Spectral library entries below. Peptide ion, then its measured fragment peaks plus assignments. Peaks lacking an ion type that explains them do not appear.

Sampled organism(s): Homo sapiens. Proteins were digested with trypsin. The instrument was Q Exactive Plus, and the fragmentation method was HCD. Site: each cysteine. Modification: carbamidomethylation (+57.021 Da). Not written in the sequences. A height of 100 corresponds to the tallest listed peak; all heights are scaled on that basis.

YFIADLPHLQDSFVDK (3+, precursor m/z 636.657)
101.071 = 8.2 <Imm-Q> / 110.071 = 26.3 <Imm-H> / 120.081 = 85.5 <Imm-F> / 129.102 = 38.3 <y1-H2O+> / 130.086 = 20.1 <y1-NH3+> / 136.076 = 100.0 <Imm-Y> /
147.113 = 24.8 <y1+> / 262.139 = 13.0 <y2+> / 283.144 = 61.5 <a2+> / 300.155 = 17.6 <IAD internal> / 311.138 = 18.4 <b2+> / 361.207 = 4.7 <y3+> /
544.772 = 9.6 <y9++> / 593.296 = 20.7 <y10++> / 595.307 = 6.7 <y5+> / 742.873 = 4.0 <y13++> / 743.367 = 5.2 <y13++ isotope> / 799.409 = 5.3 <y14++> /
838.390 = 5.6 <y7+> / 951.485 = 9.4 <y8+> / 1088.521 = 4.9 <y9+> / 1185.584 = 13.8 <y10+>
Estimated confidence: 0.99

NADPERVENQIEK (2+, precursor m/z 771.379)
101.071 = 8.9 <Imm-Q> / 102.055 = 11.0 <Imm-E> / 129.102 = 50.6 <y1-H2O+> / 130.086 = 36.7 <y1-NH3+> / 147.113 = 52.4 <y1+> / 158.092 = 29.2 <a2+> /
169.061 = 10.0 <b2-NH3+> / 186.087 = 52.1 <b2+> / 187.071 = 3.7 <AD internal> / 226.083 = 4.3 <EN-H2O internal> / 227.103 = 5.7 <PE internal> / 243.109 = 25.6 <NQ internal> /
244.091 = 3.9 <EN internal> / 258.145 = 57.8 <y2-H2O+> / 276.155 = 43.5 <y2+> / 284.088 = 6.9 <b3-NH3+> / 301.113 = 16.8 <b3+> / 383.202 = 3.9 <PER internal> /
389.237 = 16.6 <y3+> / 413.168 = 10.0 <ADPE internal> / 568.749 = 4.3 <b10-NH3++> / 577.264 = 9.6 <b10++> / 611.310 = 8.1 <PERVE internal> / 612.814 = 16.9 <y10-NH3++> /
621.328 = 100.0 <y10++> / 631.344 = 4.6 <y5+> / 683.306 = 6.6 <b6+> / 725.357 = 6.1 <PERVEN internal> / 742.379 = 6.3 <y6-H2O+> / 760.379 = 4.3 <y6+> /
762.870 = 14.9 <prec-NH3++> / 911.421 = 17.4 <b8+> / 1025.465 = 21.6 <b9+> / 1125.522 = 9.9 <a10+> / 1136.502 = 5.5 <b10-NH3+> / 1153.524 = 37.4 <b10+> /
1224.625 = 6.7 <y10-NH3+> / 1238.608 = 13.7 <a11+> / 1241.643 = 14.3 <y10+> / 1266.604 = 16.5 <b11+> / 1395.643 = 16.3 <b12+>
Estimated confidence: 0.99